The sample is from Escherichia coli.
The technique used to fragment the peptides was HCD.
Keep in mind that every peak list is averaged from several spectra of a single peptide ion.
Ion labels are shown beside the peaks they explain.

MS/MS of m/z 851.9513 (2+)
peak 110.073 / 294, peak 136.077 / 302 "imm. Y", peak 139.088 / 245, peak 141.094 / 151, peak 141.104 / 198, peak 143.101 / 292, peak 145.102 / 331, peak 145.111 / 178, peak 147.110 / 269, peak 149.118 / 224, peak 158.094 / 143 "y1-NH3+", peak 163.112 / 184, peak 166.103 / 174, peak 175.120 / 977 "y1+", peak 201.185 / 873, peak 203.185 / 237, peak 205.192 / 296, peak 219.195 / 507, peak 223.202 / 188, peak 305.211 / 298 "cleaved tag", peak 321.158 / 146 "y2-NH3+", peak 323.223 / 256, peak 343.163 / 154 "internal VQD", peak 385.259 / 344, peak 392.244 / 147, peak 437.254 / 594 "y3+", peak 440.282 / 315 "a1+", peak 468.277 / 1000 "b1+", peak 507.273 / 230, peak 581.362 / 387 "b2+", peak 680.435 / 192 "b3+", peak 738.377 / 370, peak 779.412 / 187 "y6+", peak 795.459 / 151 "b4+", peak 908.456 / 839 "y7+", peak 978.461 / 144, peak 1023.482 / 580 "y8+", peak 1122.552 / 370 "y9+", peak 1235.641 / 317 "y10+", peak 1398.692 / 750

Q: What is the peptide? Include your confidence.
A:
1. [+304.2054]-YIVN[+0.9840]EVQDVYR, probability 0.99

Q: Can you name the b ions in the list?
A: b1, b2, b3 and b4.

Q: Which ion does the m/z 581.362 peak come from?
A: Assignment for m/z 581.362: b2+, i.e. the first 2 residues (YI), charge 1+.